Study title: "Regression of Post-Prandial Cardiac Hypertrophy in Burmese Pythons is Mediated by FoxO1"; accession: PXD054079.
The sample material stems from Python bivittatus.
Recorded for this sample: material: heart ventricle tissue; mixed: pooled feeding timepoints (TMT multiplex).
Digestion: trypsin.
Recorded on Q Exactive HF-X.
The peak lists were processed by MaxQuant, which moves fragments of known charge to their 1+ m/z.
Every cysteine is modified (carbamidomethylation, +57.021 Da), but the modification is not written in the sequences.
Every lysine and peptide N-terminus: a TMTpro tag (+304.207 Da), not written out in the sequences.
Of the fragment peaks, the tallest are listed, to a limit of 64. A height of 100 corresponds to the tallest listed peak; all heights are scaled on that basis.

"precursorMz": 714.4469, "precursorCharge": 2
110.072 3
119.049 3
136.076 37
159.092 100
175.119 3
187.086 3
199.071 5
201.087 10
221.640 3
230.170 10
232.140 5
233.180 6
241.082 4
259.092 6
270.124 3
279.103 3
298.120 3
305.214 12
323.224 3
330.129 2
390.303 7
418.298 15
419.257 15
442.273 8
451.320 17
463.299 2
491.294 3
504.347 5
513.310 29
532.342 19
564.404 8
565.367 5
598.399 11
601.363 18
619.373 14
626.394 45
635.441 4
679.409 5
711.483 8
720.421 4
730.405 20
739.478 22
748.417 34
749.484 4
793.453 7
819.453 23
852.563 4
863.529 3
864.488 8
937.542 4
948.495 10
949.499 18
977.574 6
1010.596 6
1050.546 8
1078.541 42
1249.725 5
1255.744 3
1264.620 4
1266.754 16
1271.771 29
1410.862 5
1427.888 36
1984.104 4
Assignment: LFNNALK
Chance of being right: 0.90
Competing matches: none in contention
Mods: only the fixed ones | Monoisotopic mass: 1426.8793 Da | Bonds covered: 6 of 6 | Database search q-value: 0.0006
Identified fragments:
* 451.320 = y1
* 564.404 = y2
* 635.441 = y3
* 749.484 = y4
* 863.529 = y5
* 1010.596 = y6
* 418.298 = b1
* 565.367 = b2
* 679.409 = b3
* 793.453 = b4
* 864.488 = b5
* 977.574 = b6
* 390.303 = a1
* 1427.888 = precursor
* 305.214 = intact tag